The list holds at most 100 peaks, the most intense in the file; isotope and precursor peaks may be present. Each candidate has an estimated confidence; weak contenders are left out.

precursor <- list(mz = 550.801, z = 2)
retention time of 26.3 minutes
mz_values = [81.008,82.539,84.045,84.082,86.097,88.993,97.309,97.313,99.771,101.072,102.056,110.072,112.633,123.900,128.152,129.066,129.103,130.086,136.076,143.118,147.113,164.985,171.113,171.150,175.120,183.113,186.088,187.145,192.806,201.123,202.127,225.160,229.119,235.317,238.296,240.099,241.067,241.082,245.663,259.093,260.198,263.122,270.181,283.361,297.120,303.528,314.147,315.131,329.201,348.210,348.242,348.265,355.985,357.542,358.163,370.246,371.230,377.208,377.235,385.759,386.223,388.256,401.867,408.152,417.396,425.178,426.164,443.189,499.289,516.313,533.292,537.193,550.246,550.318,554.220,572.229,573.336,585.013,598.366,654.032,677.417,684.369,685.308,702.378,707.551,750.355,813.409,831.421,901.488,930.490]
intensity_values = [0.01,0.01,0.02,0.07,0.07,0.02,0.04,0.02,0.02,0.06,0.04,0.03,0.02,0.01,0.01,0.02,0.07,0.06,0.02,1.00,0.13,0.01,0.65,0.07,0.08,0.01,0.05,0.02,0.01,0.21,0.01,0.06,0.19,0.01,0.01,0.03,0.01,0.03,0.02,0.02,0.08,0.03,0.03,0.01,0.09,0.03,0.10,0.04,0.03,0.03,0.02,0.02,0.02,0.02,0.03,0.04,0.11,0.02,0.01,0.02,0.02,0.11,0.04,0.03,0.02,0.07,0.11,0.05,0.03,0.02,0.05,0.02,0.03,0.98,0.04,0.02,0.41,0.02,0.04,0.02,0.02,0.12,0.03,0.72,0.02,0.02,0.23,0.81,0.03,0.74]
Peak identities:
mz,ion
147.113,y1
260.198,y2
388.256,y3
516.313,y4
573.336,y5
702.378,y6
831.421,y7
930.490,y8
171.113,b2
270.181,b3
129.103,y1-H2O
130.086,y1-NH3
370.246,y3-H2O
371.230,y3-NH3
499.289,y4-NH3
684.369,y6-H2O
813.409,y7-H2O
143.118,a2
186.088,internal GQ
201.123,internal VE-CO
229.119,internal VE
241.082,internal EE-H2O
259.093,internal EE
297.120,internal EGQ-H2O
314.147,internal GQQ
315.131,internal EGQ
358.163,internal VEE
443.189,internal EGQQ
84.045,immonium E-H2O
84.082,immonium K-NH3
86.097,immonium L/I
101.072,immonium Q
102.056,immonium E
202.127,internal VE-CO isotope
Interpretation: AVVEEGQQLK
Confidence in the match: firm
PTMs: none; Chemical formula: C47H81N13O17; Monoisotopic mass: 1099.5873 Da; Bonds covered: 8 of 9; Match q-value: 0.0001; From protein: LIM domain-containing protein (A0A3Q0KRT5); Species: Schistosoma mansoni; Residues whose order the peaks leave open: A1-V2

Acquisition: Sample organism: Schistosoma mansoni. Recorded for this sample: material: esophageal fragment; time: adult, 45 days after mouse infection. Peptides were generated by digestion with trypsin.